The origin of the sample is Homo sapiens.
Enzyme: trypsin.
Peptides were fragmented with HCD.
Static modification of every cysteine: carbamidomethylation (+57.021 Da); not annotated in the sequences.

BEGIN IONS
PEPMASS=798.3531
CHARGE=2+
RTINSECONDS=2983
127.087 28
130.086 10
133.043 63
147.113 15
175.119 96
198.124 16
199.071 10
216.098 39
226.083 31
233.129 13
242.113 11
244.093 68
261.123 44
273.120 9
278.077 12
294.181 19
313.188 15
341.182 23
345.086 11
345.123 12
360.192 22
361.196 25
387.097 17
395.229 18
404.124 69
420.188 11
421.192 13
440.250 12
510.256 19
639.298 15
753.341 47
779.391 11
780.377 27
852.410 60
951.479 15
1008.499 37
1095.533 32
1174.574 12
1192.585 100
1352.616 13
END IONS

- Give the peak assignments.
  147.113 = y1 +K, 294.181 = y2 +F, 395.229 = y3 +T, 510.256 = y4 +D, 639.298 = y5 +E, 753.341 = y6 +N, 852.410 = y7 +V, 951.479 = y8 +V, 1008.499 = y9 +G, 1095.533 = y10 +S, 1192.585 = y11 +P, 1352.616 = y12 +C, 244.093 = b2 +NE, 404.124 = b3 +C, 130.086 = y1-NH3, 1174.574 = y11-H2O, 226.083 = b2-H2O, 387.097 = b3-NH3, 216.098 = a2, 242.113 = internal PSG, 313.188 = internal VVN, 341.182 = internal PSGV, 345.123 = internal CPS, 440.250 = internal PSGVV, 133.043 = imm(C(cam))

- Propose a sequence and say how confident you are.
  NECPSGVVNEDTFK (almost certain, 99%)

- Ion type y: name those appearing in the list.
  y1, y2, y3, y4, y5, y6, y7, y8, y9, y10, y11 and y12.

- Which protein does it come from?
  A-type potassium channel modulatory protein KCNIP1 (KCNIP1, Q9NZI2), residues 73 to 86.

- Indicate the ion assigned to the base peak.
  m/z 1192.585 is y11: the last 11 residues (PSGVVNEDTFK), charge 1+.

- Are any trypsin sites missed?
  No site was missed.